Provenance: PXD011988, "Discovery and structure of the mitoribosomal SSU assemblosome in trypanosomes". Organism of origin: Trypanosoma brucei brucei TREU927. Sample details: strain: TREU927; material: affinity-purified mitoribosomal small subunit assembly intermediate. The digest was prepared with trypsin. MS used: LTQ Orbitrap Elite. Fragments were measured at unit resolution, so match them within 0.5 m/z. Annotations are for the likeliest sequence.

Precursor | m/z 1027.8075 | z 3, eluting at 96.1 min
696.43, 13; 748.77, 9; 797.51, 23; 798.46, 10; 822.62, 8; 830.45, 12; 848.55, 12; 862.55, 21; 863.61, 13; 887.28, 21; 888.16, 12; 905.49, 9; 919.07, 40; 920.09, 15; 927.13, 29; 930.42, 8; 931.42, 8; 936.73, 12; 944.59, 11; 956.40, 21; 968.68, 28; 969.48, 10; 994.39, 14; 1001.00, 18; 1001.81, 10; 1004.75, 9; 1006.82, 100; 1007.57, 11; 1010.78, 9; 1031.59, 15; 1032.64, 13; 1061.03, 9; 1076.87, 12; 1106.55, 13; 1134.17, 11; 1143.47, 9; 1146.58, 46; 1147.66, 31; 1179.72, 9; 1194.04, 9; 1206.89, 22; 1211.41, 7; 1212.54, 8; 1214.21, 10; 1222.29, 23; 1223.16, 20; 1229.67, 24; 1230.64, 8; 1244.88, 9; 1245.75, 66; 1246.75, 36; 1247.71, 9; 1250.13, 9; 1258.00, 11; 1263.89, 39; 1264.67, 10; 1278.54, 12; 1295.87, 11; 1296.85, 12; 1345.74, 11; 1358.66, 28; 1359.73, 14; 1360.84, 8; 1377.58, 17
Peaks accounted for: 797.51 = y7 | 944.59 = y8 +F | 1031.59 = y9 +S | 1146.58 = y10 +D | 1245.75 = y11 +V | 1358.66 = y12 +L | 748.77 = y13(2+) +H | 927.13 = y16(2+) +LED | 1076.87 = y19(2+) +LAD | 1222.29 = y22(2+) +GPD(+21.98) | 1295.87 = y23(2+) +M(+15.99) | 930.42 = b8 | 1229.67 = b11 +LAD | 862.55 = b15(2+) | 919.07 = b16(2+) +L | 968.68 = b17(2+) +V | 1211.41 = b11-18 | 1212.54 = b11-17 | 696.43 = y6 or b6 | 798.46 = y7 iso1 | 1147.66 = y10 iso1 | 1230.64 = b11 iso1 | 1246.75 = y11 iso1 | 1359.73 = y12 iso1
Peptide call: SQLYM(+15.99)GPDLADLEDHLVDSFTSYLSAR + a sodium ion in place of a proton (+21.982 Da) (site open)
Confidence: strong
Protein match: p22 protein (Tb06.4M18.910, Q584R4); Position in protein: 167-193; Species: Trypanosoma brucei